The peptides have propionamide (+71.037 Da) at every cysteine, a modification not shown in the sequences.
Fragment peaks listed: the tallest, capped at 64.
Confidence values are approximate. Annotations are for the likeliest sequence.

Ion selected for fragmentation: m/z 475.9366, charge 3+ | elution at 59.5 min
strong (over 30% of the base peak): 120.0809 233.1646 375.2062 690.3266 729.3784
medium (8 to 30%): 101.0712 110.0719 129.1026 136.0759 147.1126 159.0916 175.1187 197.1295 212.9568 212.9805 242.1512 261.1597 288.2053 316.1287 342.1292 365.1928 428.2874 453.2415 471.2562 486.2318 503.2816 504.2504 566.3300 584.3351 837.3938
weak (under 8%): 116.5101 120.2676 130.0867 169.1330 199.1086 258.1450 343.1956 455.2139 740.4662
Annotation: 729.3784 (y6) | 147.1126 (y1) | 129.1026 (y1-H2O) | 365.1928 (y6++) | 101.0712 (a1) | 471.2562 (b4) | 242.1512 (b2) | 584.3351 (b5) | 566.3300 (b5-H2O) | 503.2816 (y4) | 342.1292 (int. PED) | 453.2415 (b4-H2O) | 130.0867 (y1-NH3) | 343.1956 (b3) | 258.1450 (y2-NH3) | 455.2139 (int. LPED)
Candidate: QLTQLLPEDLQK (99%)
Modified residues: none
Precursor mass error: +0.3 ppm
Cleavages seen: 7 of 11
From protein: 5'-deoxynucleotidase HDDC2 (HDDC2, Q0P565)
Residues: 109-120
Taxon: Bos taurus
Observed mass: 1424.788 Da
Order not fixed by the main ion series: Q1-L2, P7-E8, D9-Q11

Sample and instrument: Organism of origin: Bos taurus. Sample details: strain: German Holstein; material: kidney cortex and medulla; medium: total mixed ration, 15% crude protein. The sample was digested using trypsin. The data come from Q Exactive HF.